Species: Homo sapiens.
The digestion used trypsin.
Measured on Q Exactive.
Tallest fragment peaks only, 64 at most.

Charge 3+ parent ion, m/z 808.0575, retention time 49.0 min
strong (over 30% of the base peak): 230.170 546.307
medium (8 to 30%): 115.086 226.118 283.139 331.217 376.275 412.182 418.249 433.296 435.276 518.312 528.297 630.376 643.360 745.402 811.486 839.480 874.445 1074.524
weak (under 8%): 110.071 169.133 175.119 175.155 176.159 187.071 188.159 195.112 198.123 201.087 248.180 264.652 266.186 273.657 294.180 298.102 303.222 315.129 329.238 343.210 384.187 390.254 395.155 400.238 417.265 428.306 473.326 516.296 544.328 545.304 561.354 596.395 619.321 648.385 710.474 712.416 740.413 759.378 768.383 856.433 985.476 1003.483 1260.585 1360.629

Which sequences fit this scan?
(tmt)-TSQPPVPQGEAEEDS(ph)QGK(tmt)
Estimated confidence: 0.99

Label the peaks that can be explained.
int. GE 187.071
int. PP 195.112
int. QP-CO 198.123
int. EA 201.087
int. QP 226.118
cleaved tag 230.170
int. PQG 283.139
int. PPV 294.180
a1 303.222
int. QGE 315.129
b1 331.217
y1 376.275
a2 390.254
b2-H2O 400.238
int. PQGE 412.182
b2 418.249
y2 433.296
a3 518.312
b3-H2O 528.297
y3-NH3 544.328
b3 546.307
y3 561.354
y4-H3PO4 630.376
b4 643.360
a5 712.416
b5 740.413
y5-H3PO4 745.402
a6 811.486
b6 839.480
y6-H3PO4 874.445
y7-H3PO4 1003.483
y8-H3PO4 1074.524
y10-H3PO4 1260.585

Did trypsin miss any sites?
It has none.

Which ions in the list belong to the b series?
b1, b2, b3, b4, b5 and b6.